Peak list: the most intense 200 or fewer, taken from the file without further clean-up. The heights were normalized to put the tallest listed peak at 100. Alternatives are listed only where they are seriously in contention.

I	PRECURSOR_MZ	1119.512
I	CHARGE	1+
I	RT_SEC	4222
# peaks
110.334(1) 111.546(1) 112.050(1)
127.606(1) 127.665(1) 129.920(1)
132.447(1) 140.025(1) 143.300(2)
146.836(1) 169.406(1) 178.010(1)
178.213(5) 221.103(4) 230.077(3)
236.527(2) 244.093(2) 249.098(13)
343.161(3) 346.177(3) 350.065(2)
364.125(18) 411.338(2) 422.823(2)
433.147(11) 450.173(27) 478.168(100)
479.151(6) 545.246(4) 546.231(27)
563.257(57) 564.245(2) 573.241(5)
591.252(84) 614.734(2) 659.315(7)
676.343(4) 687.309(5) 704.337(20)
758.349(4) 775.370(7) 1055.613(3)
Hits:
1. (-17.03)-QHDNIIAYY (0.99)
Mods: cyclisation to pyroglutamate on the N-terminus | Elemental formula: C52H70N12O16 | Calculated mass: 1118.5033 Da | Cleavages seen: 6 of 8 | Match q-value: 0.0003 | Taxon: Homo sapiens | Observed mass: 1118.505 Da
Peak assignments:
478.17,b4
591.25,b5
563.26,a5
450.17,a4
704.34,b6
364.13,b3
249.10,b2
775.37,b7
573.24,b5-18
687.31,b6-17
221.10,a2
758.35,b7-17
676.34,a6
343.16,internal DNI
230.08,internal DN

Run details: The sample was taken from Homo sapiens. The sample: extract: HLA-I bound peptides (immunoprecipitation). These peptides were analyzed without prior protease digestion. Data were collected with HCD fragmentation on Orbitrap Fusion Lumos.